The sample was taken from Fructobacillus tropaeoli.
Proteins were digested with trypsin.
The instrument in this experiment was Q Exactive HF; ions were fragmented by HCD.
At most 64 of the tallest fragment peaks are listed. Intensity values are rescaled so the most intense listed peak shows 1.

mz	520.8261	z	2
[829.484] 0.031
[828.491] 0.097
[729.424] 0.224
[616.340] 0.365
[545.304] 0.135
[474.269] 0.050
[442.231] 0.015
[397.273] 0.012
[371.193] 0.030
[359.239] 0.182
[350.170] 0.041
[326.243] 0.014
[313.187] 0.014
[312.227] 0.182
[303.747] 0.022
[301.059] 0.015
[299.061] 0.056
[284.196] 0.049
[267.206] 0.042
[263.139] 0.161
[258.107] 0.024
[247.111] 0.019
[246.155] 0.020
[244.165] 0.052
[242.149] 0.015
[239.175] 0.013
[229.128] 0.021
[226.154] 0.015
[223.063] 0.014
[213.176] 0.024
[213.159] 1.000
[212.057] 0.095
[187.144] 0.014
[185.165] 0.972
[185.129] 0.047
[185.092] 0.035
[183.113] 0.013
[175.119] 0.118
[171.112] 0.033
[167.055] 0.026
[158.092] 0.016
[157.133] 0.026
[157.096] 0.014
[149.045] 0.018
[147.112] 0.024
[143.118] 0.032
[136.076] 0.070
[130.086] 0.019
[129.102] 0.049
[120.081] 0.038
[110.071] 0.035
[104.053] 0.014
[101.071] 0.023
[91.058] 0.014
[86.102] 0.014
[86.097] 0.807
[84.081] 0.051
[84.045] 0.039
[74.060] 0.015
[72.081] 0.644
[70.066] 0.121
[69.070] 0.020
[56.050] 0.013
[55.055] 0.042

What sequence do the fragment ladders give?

Charge 2+ and m/z 520.8261 put the neutral mass of the precursor at 1039.638 Da.

y ladder, read from the C-terminal end, beginning with water plus a proton (19.018):
y1 175.119: +156.101 = R
y2 246.155: +71.036 = A
y3 359.239: +113.084 = L/I
y4 474.269: +115.030 = D
y5 545.304: +71.035 = A
y6 616.340: +71.036 = A
y7 729.424: +113.084 = L/I
y8 828.491: +99.067 = V
Beyond the last y ion, up to the whole peptide (MH+): 212.15 = a mass that would fit L/I + V

Series: b; read from: N-terminus; start: a proton (1.007):
b2 213.159: +212.152 = a mass that would fit L/I + V
b3 312.227: +99.068 = V

What the steps support is [212.152]VLAADLAR; they leave the rest open. L = Leu or Ile.

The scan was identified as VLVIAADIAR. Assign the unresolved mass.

The gap of 212.152 is VL, calculated 212.152.
The whole peptide comes to 1039.639 Da, against 1039.638 measured.

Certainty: almost certain, 99%
Ions assigned: 175.119 (y1) | 246.155 (y2) | 359.239 (y3) | 474.269 (y4) | 545.304 (y5) | 616.340 (y6) | 729.424 (y7) | 828.491 (y8) | 213.159 (b2) | 312.227 (b3) | 158.092 (y1-NH3) | 229.128 (y2-NH3) | 185.165 (a2) | 157.133 (int. IA-CO) | 185.129 (int. IA) | 258.107 (int. AAD) | 284.196 (int. VIA) | 326.243 (int. LVI) | 371.193 (int. IAAD) | 72.081 (imm(V)) | 86.097 (imm(L/I))